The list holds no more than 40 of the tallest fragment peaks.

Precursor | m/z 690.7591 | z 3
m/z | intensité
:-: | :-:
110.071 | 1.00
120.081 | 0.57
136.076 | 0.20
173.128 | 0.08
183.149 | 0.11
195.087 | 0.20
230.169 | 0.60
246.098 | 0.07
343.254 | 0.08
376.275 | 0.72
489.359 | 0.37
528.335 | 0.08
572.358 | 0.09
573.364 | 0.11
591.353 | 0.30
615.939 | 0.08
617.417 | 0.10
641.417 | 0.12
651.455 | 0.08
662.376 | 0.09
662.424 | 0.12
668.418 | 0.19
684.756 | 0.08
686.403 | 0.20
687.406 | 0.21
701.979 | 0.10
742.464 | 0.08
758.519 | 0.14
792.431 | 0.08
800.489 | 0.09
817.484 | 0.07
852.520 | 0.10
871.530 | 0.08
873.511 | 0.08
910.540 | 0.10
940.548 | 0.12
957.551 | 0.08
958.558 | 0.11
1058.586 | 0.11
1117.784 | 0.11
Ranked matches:
1) HGC[+57.0215]TVLTALGTILK[+229.1629]K[+229.1629], probability 90%
Elemental formula: C87[13C]8H166N22[15N]2O24S | Theoretical neutral mass: 2069.2437 Da | Mass error: +5.7 ppm | Share of listed intensity explained: 34% | Bond coverage: 7 of 14 | Protein's organism: Mus musculus | Measured neutral mass: 2069.255 Da | Order taken from the database: H1-G2, C3-V5, G10-K14
Peaks accounted for:
  110.07 immonium H
  195.09 b2
  376.28 y1
  615.94 y7²⁺
  651.46 y8²⁺
  684.76 precursor-H2O³⁺
  701.98 y9²⁺
  758.52 y10²⁺
  1117.78 y6

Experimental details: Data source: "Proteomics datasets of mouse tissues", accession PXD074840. The origin of the sample is Mus musculus. The sample: strain: C57BL/6N; sex: male and female mixed in TMT set. Digestion was done with trypsin. Run on Orbitrap Exploris 240, fragmented with HCD.